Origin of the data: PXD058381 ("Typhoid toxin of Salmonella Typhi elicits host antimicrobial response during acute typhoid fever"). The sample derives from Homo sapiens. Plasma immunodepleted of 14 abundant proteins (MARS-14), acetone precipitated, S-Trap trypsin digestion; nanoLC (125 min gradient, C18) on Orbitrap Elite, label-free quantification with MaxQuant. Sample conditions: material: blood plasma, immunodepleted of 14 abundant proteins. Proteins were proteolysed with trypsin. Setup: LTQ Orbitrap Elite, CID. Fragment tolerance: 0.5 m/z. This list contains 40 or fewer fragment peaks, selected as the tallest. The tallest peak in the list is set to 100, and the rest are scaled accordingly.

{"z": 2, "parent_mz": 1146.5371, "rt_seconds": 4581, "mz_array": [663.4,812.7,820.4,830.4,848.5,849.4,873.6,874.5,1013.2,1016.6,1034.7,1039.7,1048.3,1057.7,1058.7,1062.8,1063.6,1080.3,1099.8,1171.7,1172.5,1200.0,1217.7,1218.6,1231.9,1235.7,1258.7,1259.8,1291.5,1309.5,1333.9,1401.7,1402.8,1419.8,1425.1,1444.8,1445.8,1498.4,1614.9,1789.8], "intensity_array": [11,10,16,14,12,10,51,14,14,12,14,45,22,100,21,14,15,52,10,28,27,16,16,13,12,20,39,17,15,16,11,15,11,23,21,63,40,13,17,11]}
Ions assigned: 663.4 -> y5; 873.6 -> y7 +PI; 1057.7 -> y9 +PS; 1171.7 -> y10 +N; 1258.7 -> y11 +S; 1444.8 -> y12 +W; 1614.9 -> y14 +GI; 1039.7 -> y18++; 848.5 -> b8; 1034.7 -> b9 +W; 1235.7 -> b11 +SN; 1419.8 -> b13 +PS; 1789.8 -> b16 +PIC(cam); 1080.3 -> b19++ +QKL; 830.4 -> b8-H2O; 1016.6 -> b9-H2O; 1217.7 -> b11-H2O; 1401.7 -> b13-H2O; 820.4 -> a8; 874.5 -> y7 iso1; 1058.7 -> y9 iso1; 1259.8 -> y11 iso1; 1402.8 -> b13-H2O iso1; 1445.8 -> y12 iso1
Peptide call: TIC(cam)ESSGIWSNPSPIC(cam)QKLD, probability 0.99
Mass error: +1.5 ppm | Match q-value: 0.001 | Species: Homo sapiens | Specificity: one end was not made by the enzyme | Order not shown by the fragments: T1-I2, C3-S6, G7-I8, P12-S13, P14-I15, Q17-L19